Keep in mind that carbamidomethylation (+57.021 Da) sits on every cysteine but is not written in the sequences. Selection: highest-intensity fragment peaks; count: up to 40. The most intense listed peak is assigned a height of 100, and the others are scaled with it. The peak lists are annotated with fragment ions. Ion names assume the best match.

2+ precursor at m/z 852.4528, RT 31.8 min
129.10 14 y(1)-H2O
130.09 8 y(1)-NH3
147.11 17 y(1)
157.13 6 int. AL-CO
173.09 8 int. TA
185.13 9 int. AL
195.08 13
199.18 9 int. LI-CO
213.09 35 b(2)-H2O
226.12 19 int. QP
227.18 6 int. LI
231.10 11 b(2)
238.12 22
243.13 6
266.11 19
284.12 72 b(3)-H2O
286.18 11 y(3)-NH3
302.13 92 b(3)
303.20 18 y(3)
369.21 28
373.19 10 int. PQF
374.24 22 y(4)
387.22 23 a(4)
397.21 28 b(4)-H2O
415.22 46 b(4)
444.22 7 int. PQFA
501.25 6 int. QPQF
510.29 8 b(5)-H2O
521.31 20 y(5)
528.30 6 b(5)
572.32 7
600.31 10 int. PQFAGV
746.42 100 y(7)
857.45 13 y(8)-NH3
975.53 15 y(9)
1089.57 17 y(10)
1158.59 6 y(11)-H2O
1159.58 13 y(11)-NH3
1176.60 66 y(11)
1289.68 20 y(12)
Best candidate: ETALISNTQPQFAGVK
Estimated probability: 99%
Competing matches: none in contention
Modified residues: none | Formula: C75H122N20O25 | Mass error: +1.2 ppm | Intensity explained: 89% | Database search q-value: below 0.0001 | Protein: Exported protein (VSAL_I0854, B6EHW2) | Species: Aliivibrio salmonicida | Order not shown by the fragments: E1-T2, T8-Q9, P10-Q11, G14-V15

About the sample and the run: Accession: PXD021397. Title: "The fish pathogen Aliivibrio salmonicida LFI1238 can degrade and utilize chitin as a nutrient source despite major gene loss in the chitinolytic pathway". Sampled organism(s): Aliivibrio salmonicida LFI1238. Sample conditions: strain: LFI1238; medium: minimal medium with 1% beta-chitin as sole carbon source; time: mid-exponential phase. The digestion used trypsin. Spectra were acquired by HCD fragmentation; the instrument was Q Exactive.